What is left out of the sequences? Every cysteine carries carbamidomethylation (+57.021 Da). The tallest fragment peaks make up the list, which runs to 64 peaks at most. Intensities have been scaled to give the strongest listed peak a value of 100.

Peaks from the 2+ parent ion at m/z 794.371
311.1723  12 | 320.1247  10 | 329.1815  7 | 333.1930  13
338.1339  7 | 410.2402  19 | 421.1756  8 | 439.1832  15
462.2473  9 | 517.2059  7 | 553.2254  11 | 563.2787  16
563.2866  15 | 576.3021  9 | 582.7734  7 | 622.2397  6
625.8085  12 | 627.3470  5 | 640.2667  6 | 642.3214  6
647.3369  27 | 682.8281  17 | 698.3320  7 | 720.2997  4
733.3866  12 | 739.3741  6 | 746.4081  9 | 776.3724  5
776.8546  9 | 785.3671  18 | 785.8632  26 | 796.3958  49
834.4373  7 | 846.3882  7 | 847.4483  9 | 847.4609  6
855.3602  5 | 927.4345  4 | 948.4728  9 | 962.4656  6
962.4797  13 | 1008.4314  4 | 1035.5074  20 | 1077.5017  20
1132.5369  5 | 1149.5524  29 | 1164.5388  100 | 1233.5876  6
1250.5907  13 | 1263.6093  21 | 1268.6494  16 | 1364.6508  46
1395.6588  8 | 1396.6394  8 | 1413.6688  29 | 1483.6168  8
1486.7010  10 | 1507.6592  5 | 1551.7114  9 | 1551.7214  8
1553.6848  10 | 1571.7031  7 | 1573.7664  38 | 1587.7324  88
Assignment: SSYTNSNTGLTEWK, probability 0.99
Modified residues: none; Molecular formula: C68H102N18O26; Bond coverage: 9 of 13; Protein match: Uncharacterized protein (A0A6M4B9K2); Protein positions: 439-452; Neutral mass: 1586.727 Da; Termini: one end was not made by the enzyme; Residues the ladder does not order: G9-L10, T11-E12, W13-K14
Assigned peaks:
333.1930  y2
563.2787  y4
733.3866  y6
834.4373  y7
948.4728  y8
1035.5074  y9
1149.5524  y10
1250.5907  y11
625.8085  y11++
1413.6688  y12
338.1339  b3
439.1832  b4
553.2254  b5
640.2667  b6
855.3602  b8
1132.5369  y10-NH3
1233.5876  y11-NH3
1395.6588  y12-H2O
1396.6394  y12-NH3
698.3320  y12-H2O++
320.1247  b3-H2O
421.1756  b4-H2O
622.2397  b6-H2O
1008.4314  b10-NH3
785.3671  precursor-H2O++
785.8632  precursor-NH3++
1587.7324  precursor

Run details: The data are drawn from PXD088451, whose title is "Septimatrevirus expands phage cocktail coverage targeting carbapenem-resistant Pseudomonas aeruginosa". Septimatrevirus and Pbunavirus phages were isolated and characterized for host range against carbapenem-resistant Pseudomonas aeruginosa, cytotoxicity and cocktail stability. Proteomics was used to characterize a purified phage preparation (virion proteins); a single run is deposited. Proteins were cut into peptides with trypsin. Data acquired on timsTOF HT.